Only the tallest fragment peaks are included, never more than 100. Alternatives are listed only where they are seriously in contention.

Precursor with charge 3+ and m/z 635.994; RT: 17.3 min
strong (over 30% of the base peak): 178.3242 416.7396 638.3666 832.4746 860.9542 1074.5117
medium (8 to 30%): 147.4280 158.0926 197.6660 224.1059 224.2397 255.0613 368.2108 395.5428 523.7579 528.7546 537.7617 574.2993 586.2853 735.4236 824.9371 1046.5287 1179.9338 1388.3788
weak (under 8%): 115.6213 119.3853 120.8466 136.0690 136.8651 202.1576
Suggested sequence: NAPPRHENSAPPPAPPTR (60%)
Measured neutral mass: 1904.960 Da
What each peak is: 158.0926 = a2 | 368.2108 = y7^2 | 416.7396 = y8^2 | 528.7546 = b10-H2O^2 | 537.7617 = b10^2 | 586.2853 = b11^2 | 638.3666 = y6 | 735.4236 = y7 | 832.4746 = y8 | 860.9542 = y16^2 | 1074.5117 = b10

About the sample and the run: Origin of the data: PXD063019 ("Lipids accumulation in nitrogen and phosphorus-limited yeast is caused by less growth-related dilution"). Species in the dataset: Yarrowia lipolytica and Rhodotorula toruloides. Experimental condition: strain: IFO0880; material: cells; method: label-free data-dependent acquisition, Orbitrap Fusion Lumos. Proteins were digested with trypsin. The data were collected using HCD fragmentation.